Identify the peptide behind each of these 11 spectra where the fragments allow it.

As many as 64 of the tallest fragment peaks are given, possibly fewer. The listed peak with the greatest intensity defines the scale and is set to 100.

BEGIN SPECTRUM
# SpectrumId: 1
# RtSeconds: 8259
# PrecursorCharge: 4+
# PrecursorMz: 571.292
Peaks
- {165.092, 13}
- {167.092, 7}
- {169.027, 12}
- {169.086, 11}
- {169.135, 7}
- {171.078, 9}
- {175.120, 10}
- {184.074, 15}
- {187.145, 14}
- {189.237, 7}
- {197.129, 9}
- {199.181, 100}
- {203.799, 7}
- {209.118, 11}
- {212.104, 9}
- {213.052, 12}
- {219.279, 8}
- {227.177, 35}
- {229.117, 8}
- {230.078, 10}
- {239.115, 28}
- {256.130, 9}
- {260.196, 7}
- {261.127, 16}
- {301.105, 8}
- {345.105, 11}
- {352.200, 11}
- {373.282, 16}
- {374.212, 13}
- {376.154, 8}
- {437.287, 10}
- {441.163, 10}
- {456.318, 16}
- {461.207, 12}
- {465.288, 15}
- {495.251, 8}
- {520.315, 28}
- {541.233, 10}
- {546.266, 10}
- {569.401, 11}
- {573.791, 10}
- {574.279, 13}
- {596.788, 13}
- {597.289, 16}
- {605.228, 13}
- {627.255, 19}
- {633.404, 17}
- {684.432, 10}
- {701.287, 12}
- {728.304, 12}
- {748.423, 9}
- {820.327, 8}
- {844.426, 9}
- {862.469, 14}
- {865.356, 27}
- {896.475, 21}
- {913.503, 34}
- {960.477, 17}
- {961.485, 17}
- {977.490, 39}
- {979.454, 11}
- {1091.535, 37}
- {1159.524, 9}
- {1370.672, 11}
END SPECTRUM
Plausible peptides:
1. IITHPN[-17.0265]FNGNTLDNDIM[+15.9949]LIK, probability 0.25
2. IITHPNFN[-17.0265]GNTLDNDIM[+15.9949]LIK, probability 0.25
3. IITHPNFNGN[-17.0265]TLDNDIM[+15.9949]LIK, probability 0.25
Precursor neutral mass: 2281.139 Da
Peak annotations, taking the likeliest candidate:
187.145,y3++
199.181,a2
227.177,b2
260.196,y2
345.105,DND internal
352.200,ITH internal
373.282,y3
374.212,IM[+15.9949]L internal
376.154,DIM[+15.9949] internal
437.287,a4
456.318,y4-CH4SO
465.288,b4
520.315,y4
546.266,b10++
569.401,y5-CH4SO
596.788,b11++
597.289,b11++ iso1
627.255,PN[-17.0265]FNGN internal
633.404,y5
684.432,y6-CH4SO
748.423,y6
862.469,y7
913.503,y8-CH4SO
960.477,y8-NH3
961.485,y8-NH3 iso1
977.490,b9
1091.535,b10

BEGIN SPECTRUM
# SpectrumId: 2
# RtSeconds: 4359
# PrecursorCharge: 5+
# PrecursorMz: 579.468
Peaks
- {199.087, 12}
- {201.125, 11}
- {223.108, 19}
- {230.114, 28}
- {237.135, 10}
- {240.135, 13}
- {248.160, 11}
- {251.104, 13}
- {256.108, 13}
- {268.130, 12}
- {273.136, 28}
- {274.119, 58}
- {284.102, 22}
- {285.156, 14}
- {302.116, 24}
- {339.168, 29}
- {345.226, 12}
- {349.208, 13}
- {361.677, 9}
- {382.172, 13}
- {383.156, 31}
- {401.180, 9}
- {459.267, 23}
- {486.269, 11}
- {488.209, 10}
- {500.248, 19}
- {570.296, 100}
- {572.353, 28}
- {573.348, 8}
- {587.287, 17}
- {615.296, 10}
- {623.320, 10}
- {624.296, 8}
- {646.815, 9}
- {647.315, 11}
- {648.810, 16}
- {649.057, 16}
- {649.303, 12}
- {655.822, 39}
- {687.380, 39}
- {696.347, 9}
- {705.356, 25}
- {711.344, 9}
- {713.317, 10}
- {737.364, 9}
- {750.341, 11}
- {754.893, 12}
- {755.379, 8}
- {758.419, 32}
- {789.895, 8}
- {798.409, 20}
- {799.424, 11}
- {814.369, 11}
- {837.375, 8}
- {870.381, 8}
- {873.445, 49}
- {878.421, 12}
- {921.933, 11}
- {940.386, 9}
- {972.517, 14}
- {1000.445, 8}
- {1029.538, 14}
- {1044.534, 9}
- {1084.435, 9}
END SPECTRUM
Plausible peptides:
1. N[+0.9840]WVERN[+0.9840]SYSC[+57.0215]SVVHEGLHNHHTTK, probability 0.90
Bonds covered: 15 of 23
Precursor neutral mass: 2892.304 Da
Residues the ladder does not order: N1-W2, E4-Y8, G16-H18, T23-K24
Peak annotations:
248.160,y2
274.119,a2
284.102,b2-H2O
302.116,b2
349.208,y3
401.180,b3
486.269,y4
488.209,ERN[+0.9840]S internal
500.248,VERN[+0.9840] internal
587.287,y10++
623.320,y5
646.815,y11-H2O++
647.315,y11-NH3++
655.822,y11++
696.347,y12-H2O++
705.356,y12++
737.364,y6
754.893,y13++
789.895,y14-NH3++
798.409,y14++
870.381,b7-H2O
878.421,y15++
921.933,y16++
1044.534,y9

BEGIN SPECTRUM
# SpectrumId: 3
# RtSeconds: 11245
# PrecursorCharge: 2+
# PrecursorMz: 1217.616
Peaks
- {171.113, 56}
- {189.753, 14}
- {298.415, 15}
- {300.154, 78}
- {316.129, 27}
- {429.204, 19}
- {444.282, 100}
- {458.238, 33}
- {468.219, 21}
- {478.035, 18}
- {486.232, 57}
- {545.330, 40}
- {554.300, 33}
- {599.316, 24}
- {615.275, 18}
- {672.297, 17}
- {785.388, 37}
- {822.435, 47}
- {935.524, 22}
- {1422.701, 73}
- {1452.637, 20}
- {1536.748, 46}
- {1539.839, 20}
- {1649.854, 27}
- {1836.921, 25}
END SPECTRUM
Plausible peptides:
1. GLEWIGEINPDSSTINYTPSLK, probability 0.85
Bonds covered: 11 of 21
Precursor neutral mass: 2433.217 Da
Residues the ladder does not order: G1-L2, G6-E7, P10-T14, N16-Y17, P19-K22
Peak annotations:
171.113,b2
300.154,b3
316.129,EW internal
444.282,y4
458.238,a4
468.219,b4-H2O
486.232,b4
545.330,y5
599.316,b5
785.388,b7
822.435,y7
935.524,y8
1422.701,y13
1536.748,y14
1649.854,y15

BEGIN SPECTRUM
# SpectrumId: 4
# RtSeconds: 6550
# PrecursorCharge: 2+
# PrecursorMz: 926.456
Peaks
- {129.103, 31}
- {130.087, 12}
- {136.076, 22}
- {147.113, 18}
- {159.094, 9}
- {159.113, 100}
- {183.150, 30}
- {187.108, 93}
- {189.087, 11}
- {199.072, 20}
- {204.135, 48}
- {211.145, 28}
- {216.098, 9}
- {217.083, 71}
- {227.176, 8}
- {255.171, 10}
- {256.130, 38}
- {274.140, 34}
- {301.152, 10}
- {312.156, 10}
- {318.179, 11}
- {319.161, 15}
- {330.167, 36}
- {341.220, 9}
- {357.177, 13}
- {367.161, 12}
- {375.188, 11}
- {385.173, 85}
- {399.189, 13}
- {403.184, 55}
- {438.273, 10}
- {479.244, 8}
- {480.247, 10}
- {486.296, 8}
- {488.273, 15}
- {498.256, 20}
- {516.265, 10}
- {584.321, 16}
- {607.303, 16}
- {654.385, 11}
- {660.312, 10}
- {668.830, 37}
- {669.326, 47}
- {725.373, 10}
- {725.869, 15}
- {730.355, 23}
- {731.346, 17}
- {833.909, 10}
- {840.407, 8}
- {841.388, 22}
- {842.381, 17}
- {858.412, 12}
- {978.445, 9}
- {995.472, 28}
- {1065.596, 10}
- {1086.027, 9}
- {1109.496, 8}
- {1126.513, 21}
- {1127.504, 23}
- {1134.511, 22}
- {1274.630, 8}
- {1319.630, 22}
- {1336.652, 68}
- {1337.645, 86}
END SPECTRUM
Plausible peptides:
1. SVSELPIMHQD[-18.0106]W[+15.9949]LNGK, probability 0.90
Bonds covered: 11 of 15
Precursor neutral mass: 1850.897 Da
Residues the ladder does not order: S1-V2, P6-I7, D11-L13
Peak annotations:
129.103,y1-H2O
130.087,y1-NH3
147.113,y1
159.094,immonium W
159.113,a2
183.150,LP-CO internal
187.108,b2
189.087,SE-CO internal
199.072,SE-H2O internal
204.135,y2
211.145,LP internal
217.083,SE internal
256.130,b3-H2O
274.140,b3
301.152,y3-NH3
312.156,SEL-H2O internal
318.179,y3
330.167,SEL internal
375.188,a4
385.173,b4-H2O
403.184,b4
479.244,PIMH internal
488.273,a5
498.256,b5-H2O
516.265,b5
607.303,PIMHQ internal
660.312,y11-NH3++
668.830,y11++
669.326,y11++ iso1
725.373,y12++
725.869,y12++ iso1
730.355,y6
840.407,y7-H2O
841.388,y7-NH3
858.412,y7
978.445,y8-NH3
995.472,y8
1109.496,y9-NH3
1126.513,y9
1319.630,y11-NH3
1336.652,y11
1337.645,y11 iso1

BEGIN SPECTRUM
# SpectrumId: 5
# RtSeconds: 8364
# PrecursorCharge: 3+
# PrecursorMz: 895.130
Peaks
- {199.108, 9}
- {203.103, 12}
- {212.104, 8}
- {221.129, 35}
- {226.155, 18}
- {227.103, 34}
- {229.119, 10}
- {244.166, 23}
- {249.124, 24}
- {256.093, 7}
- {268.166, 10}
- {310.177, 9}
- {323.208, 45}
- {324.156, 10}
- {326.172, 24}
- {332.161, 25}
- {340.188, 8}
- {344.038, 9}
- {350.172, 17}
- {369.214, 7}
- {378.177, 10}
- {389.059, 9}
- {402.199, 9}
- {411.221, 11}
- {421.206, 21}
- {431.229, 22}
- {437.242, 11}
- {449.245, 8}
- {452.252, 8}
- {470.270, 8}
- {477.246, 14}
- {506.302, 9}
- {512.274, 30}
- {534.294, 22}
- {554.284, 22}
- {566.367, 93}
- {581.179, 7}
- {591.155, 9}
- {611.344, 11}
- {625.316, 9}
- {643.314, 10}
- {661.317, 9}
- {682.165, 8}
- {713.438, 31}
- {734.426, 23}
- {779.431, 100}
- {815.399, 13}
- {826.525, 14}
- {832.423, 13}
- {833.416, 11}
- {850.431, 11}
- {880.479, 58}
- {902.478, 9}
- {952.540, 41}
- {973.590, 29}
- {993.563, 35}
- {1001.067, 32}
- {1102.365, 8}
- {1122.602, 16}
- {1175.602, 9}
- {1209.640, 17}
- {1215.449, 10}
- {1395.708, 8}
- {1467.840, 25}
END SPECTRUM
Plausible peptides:
1. TFTVTEK[+43.0058]PEVIDASELTPAVTTYK, probability 0.90
Bonds covered: 15 of 23
Species: Streptococcus sp.
Precursor neutral mass: 2682.368 Da
Residues the ladder does not order: T1-F2, T5-K7, P8-V10, D12-A13, P18-A19, Y23-K24
Peak annotations:
221.129,a2
249.124,b2
268.166,PAV internal
310.177,y2
326.172,PEV internal
332.161,b3-H2O
350.172,b3
369.214,TPAV internal
402.199,TEK[+43.0058] internal
411.221,y3
431.229,b4-H2O
449.245,b4
512.274,y4
554.284,PEVID internal
611.344,y5
625.316,PEVIDA internal
661.317,b6-H2O
779.431,y7
832.423,b7-H2O
850.431,b7
880.479,y8
993.563,y9
1122.602,y10
1175.602,b10
1209.640,y11
1395.708,y13

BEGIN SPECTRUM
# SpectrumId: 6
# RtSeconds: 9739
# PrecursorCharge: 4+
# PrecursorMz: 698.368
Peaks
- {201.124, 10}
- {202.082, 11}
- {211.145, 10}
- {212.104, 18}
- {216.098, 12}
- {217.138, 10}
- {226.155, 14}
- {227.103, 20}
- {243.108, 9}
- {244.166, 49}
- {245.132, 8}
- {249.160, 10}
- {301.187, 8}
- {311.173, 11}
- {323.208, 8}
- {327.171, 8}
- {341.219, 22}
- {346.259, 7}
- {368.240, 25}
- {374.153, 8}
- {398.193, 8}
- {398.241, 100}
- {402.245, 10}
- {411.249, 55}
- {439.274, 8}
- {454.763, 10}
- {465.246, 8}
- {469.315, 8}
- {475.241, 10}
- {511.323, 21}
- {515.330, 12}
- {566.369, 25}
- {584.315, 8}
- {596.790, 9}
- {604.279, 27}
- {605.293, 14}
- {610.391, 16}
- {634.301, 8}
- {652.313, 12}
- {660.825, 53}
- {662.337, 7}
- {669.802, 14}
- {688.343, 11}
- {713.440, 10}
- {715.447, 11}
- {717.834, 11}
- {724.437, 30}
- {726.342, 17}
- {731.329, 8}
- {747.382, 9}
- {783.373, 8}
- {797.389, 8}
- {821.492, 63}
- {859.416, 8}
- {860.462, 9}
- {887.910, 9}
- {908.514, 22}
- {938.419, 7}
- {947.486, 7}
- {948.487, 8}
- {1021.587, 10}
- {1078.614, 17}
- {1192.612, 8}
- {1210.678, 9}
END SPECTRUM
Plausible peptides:
1. IPVHQN[+0.9840]GLSM[+15.9949]NQMLMGLSPNVLPGPK selected as M+1, probability 0.80
Precursor neutral mass: 2789.443 Da (M+1 peak)
Peak annotations:
201.124,LS internal
211.145,b2
212.104,PN internal
217.138,ML-CO internal
226.155,y2-H2O
243.108,NQ internal
244.166,y2
245.132,ML internal
301.187,y3
311.173,PNV internal
398.241,y4
411.249,y8++
454.763,y9++
465.246,b9-H2O++
511.323,y5
610.391,y6
724.437,y7
747.382,b7
821.492,y8
860.462,b8
908.514,y9
947.486,b9
948.487,b9 iso1
1021.587,y10
1078.614,y11

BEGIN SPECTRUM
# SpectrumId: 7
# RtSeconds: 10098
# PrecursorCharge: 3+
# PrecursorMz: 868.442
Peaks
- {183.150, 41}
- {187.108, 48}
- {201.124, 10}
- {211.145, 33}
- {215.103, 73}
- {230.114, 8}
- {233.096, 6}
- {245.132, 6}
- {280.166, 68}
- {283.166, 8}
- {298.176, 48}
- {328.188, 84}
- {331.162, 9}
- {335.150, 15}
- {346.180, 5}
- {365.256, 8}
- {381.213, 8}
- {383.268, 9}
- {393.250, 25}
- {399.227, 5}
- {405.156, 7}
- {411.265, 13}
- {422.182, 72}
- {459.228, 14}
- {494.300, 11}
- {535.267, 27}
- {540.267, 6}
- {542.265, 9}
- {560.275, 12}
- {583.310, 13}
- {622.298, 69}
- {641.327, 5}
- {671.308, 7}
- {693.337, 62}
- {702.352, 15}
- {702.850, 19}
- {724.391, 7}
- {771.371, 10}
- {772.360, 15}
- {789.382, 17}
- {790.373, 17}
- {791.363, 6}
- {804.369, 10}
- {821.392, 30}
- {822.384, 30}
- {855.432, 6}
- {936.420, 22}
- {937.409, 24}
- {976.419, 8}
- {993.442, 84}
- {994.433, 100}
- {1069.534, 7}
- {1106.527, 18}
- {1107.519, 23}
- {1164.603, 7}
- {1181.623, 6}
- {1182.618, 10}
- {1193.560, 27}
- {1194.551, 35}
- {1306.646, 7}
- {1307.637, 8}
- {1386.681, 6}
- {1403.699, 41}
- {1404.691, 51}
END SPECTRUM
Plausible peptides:
1. DILMTQTPLSLPVSLGDQ[+0.9840]ASISC[+57.0215]R, probability 0.55
2. DILMTQTPLSLPVSLGDQASISC[+57.0215]R selected as M+1, probability 0.25
Precursor neutral mass: 2602.304 Da
Peak annotations, taking the likeliest candidate:
201.124,a2
280.166,PLS-H2O internal
298.176,PLS internal
331.162,TQT internal
335.150,y2
346.180,LMT internal
399.227,TPLS internal
405.156,y3-NH3
411.265,PLSL internal
422.182,y3
535.267,y4
622.298,y5
693.337,y6
702.352,b6
804.369,y7-H2O
822.384,y7
937.409,y8
976.419,y9-H2O
994.433,y9
1107.519,y10
1194.551,y11

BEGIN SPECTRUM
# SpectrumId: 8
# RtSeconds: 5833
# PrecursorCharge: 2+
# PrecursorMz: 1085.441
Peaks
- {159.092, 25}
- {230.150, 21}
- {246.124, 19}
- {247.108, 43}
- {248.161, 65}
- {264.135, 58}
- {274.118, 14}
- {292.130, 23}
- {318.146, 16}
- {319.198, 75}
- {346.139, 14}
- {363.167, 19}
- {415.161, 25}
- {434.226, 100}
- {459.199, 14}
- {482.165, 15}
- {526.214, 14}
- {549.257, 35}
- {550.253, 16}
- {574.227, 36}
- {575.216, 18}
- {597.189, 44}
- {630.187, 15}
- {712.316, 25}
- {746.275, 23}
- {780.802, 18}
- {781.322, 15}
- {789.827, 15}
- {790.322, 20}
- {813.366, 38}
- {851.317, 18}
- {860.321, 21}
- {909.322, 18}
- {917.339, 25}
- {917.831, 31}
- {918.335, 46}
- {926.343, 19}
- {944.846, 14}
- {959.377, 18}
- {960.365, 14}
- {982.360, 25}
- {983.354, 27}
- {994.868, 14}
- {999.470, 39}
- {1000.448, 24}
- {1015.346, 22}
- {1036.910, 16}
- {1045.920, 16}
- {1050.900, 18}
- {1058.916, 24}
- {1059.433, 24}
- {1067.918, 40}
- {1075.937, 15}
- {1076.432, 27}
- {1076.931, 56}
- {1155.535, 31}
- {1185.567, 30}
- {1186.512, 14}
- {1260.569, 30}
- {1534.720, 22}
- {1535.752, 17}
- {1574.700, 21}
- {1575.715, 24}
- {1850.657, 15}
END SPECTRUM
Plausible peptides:
1. QYANDNGVDGVWTYDDATK plus a potassium ion in place of a proton (+37.956 Da), site not determined, probability 0.90
Species: Streptococcus sp.
Precursor neutral mass: 2168.867 Da
Peak annotations:
159.092,immonium W
230.150,y2-H2O
248.161,y2
264.135,a2
274.118,b2-H2O
292.130,b2
319.198,y3
346.139,b3-NH3
363.167,b3
434.226,y4
459.199,b4-H2O
549.257,y5
630.187,b5
712.316,y6
813.366,y7
1015.346,b9
1076.432,precursor-H2O++
1076.931,precursor-NH3++
1155.535,y10

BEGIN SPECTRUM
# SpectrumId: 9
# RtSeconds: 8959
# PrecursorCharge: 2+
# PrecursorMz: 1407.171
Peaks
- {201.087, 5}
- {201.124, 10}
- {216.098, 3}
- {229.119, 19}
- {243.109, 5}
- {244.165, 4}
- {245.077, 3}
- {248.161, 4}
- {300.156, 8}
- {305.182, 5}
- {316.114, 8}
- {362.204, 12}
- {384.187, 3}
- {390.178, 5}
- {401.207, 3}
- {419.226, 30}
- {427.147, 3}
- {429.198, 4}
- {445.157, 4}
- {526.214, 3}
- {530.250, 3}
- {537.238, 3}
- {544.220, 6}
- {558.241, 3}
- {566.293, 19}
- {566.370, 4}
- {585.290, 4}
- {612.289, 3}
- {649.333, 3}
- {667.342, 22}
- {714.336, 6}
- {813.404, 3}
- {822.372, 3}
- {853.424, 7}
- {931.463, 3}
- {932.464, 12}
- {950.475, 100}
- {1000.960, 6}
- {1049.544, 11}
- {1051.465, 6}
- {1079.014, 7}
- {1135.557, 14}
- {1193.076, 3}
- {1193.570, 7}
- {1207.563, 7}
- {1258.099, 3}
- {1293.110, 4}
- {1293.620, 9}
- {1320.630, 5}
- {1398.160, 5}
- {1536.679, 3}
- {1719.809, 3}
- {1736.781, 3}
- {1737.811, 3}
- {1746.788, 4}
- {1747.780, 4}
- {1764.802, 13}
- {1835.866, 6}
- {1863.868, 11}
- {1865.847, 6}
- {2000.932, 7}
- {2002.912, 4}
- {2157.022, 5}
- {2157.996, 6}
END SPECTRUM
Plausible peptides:
1. VEAEDLGIYFC[+57.0215]SQTTHVPPTFGGGTK selected as M+2, probability 0.90
Bonds covered: 11 of 25
Precursor neutral mass: 2812.327 Da (M+2 peak)
Residues the ladder does not order: V1-E2, L6-G7, I8-P19, T25-K26
Peak annotations:
201.124,a2
216.098,GGT internal
229.119,b2
248.161,y2
300.156,b3
305.182,y3
316.114,AED internal
362.204,y4
401.207,a4
419.226,y5
429.198,b4
445.157,EAED internal
526.214,b5-H2O
544.220,b5
566.293,y6
649.333,y7-H2O
667.342,y7
714.336,b7

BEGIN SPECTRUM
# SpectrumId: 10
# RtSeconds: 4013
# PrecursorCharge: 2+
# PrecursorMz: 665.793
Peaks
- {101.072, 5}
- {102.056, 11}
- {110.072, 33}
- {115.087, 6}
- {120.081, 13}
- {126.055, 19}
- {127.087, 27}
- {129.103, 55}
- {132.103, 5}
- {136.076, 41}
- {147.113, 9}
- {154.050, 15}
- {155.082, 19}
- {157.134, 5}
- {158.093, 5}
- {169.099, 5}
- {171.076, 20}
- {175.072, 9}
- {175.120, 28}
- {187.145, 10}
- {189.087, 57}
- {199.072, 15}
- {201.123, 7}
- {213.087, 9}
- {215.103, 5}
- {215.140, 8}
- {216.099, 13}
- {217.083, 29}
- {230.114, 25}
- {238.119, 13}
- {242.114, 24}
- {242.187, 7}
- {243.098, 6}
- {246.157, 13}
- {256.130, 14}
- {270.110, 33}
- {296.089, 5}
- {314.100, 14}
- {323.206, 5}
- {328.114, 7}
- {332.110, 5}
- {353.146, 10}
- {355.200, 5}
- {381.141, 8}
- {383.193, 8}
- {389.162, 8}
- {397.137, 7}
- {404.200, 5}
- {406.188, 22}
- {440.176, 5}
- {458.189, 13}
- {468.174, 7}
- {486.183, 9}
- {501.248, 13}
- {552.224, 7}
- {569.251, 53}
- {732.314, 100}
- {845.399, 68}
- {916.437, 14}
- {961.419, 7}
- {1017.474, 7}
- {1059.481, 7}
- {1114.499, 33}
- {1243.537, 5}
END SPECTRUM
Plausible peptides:
1. SED[-18.0106]TALYYC[+57.0215]AR, probability 0.45
2. SED[-18.0106]TAIYYC[+57.0215]AR, probability 0.45
Precursor neutral mass: 1329.571 Da
Peak annotations, taking the likeliest candidate:
102.056,immonium E
136.076,immonium Y
158.093,y1-NH3
175.120,y1
189.087,a2
199.072,b2-H2O
217.083,b2
246.157,y2
270.110,D[-18.0106]TA internal
296.089,b3-H2O
314.100,b3
328.114,ED[-18.0106]T internal
383.193,D[-18.0106]TAL internal
389.162,y3-NH3
397.137,b4-H2O
406.188,y3
458.189,a5
468.174,b5-H2O
486.183,b5
552.224,y4-NH3
569.251,y4
732.314,y5
845.399,y6
916.437,y7
1017.474,y8
1114.499,y9
1243.537,y10

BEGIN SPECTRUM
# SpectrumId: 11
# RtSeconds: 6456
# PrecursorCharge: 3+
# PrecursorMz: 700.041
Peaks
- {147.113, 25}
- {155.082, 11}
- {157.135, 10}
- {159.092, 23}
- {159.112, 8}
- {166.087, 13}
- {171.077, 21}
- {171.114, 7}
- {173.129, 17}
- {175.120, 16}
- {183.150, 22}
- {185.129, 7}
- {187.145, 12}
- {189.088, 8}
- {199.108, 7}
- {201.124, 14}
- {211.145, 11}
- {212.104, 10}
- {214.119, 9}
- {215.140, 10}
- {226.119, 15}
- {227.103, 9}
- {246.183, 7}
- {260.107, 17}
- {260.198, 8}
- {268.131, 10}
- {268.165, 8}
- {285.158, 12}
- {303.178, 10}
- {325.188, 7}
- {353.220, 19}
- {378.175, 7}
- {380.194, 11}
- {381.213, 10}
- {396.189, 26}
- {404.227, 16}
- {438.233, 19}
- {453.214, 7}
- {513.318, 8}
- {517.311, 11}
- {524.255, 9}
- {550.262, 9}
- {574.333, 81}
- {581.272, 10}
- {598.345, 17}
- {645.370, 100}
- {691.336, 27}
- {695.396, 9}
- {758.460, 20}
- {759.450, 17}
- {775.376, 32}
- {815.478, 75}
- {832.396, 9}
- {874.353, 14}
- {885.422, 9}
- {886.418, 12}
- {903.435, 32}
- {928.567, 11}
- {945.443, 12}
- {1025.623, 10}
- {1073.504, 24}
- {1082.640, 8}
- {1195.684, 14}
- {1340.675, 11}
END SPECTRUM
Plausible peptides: none found
Precursor neutral mass: 2097.101 Da

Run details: Protease used: trypsin. For these measurements the instrument was Q Exactive HF and fragmentation was done by HCD.